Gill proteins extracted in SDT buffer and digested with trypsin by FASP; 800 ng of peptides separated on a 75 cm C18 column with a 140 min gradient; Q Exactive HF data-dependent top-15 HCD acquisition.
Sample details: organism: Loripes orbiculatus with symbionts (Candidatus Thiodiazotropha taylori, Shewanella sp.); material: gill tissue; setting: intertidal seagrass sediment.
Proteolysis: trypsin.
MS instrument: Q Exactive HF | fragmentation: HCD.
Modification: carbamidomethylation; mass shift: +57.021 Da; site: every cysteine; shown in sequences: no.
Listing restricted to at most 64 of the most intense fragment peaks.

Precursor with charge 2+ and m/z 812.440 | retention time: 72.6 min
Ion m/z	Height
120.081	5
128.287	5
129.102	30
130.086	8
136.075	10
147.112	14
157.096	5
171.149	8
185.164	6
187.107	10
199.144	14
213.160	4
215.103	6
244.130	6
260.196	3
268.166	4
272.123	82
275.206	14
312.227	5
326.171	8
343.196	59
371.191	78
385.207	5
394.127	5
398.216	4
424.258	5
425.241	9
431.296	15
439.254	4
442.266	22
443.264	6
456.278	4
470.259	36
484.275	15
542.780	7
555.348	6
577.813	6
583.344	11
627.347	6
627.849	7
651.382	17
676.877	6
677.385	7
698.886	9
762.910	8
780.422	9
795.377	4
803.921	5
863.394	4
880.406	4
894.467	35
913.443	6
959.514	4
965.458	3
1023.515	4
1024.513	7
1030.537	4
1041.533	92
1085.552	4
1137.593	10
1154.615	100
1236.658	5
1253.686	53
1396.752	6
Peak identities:
* 120.081 = immonium F
* 129.102 = a2
* 130.086 = y1-NH3
* 136.075 = immonium Y
* 147.112 = y1
* 157.096 = b2
* 171.149 = int VV-CO
* 185.164 = int VI-CO
* 187.107 = int DV-CO
* 199.144 = int VV
* 213.160 = int VI
* 215.103 = int DV
* 244.130 = a3
* 272.123 = b3
* 275.206 = y2
* 312.227 = int VVI
* 343.196 = a4
* 371.191 = b4
* 431.296 = y4
* 442.266 = a5
* 470.259 = b5
* 555.348 = a6
* 577.813 = y10^2
* 583.344 = b6
* 627.347 = y11^2
* 627.849 = y11^2 iso1
* 651.382 = y6
* 676.877 = y12^2
* 677.385 = y12^2 iso1
* 762.910 = y14^2
* 780.422 = y7
* 803.921 = precursor-NH3^2
* 894.467 = y8
* 1023.515 = y9-H2O
* 1024.513 = y9-NH3
* 1041.533 = y9
* 1137.593 = y10-NH3
* 1154.615 = y10
* 1236.658 = y11-NH3
* 1253.686 = y11
First choice: VGDVVIFNEGYGVKK (prob. 99%)
Modifications: none | Bond coverage: 12 of 14 | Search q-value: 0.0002 | Measured neutral mass: 1622.865 Da | Order taken from the database: G10-Y11, G12-V13